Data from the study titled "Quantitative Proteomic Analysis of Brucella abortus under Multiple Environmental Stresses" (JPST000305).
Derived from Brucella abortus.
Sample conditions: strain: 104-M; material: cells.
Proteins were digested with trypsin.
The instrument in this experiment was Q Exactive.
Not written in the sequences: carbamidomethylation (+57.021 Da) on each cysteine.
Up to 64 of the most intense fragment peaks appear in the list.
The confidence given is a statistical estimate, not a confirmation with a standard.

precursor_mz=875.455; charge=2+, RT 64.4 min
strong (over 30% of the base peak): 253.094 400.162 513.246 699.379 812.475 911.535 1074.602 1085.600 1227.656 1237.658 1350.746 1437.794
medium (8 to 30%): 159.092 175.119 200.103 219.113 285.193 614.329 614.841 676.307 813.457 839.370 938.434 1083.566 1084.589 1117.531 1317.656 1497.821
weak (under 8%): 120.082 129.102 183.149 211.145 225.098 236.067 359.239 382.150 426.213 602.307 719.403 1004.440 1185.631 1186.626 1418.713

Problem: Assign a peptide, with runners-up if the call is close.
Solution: DHFLYYVLPGGEALR (confidence 99%)

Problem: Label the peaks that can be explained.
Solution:
120.082  imm(F)
175.119  y1
183.149  internal LP-CO
211.145  internal LP
225.098  a2
253.094  b2
359.239  y3
382.150  b3-H2O
400.162  b3
513.246  b4
676.307  b5
699.379  y7
812.475  y8
839.370  b6
911.535  y9
938.434  b7
1074.602  y10
1237.658  y11
1350.746  y12
1497.821  y13

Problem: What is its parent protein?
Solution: Lipoprotein, hypothetical (BruAb1_0050, Q57FW6), residues 113 to 127.